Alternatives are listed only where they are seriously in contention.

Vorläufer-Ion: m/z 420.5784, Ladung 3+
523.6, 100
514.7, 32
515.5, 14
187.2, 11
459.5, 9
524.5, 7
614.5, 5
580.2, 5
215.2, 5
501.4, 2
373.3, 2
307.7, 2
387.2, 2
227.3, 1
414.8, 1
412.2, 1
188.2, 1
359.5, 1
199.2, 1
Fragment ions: 459.5 y8^2+, 523.6 y9^2+, 580.2 y10^2+, 215.2 b2, 187.2 a2, 514.7 y9-H2O^2+ or y9-NH3^2+
Candidate peptides: {"TIQAEVTELKK": "probable, 90%"}
Mods: none
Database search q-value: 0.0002

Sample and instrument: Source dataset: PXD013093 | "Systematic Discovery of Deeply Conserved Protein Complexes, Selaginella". The sample was prepared from Selaginella moellendorffii. Digestion enzyme: trypsin. The peptides were measured on Orbitrap Fusion Lumos. MS2 resolution: low (0.5 m/z tolerance).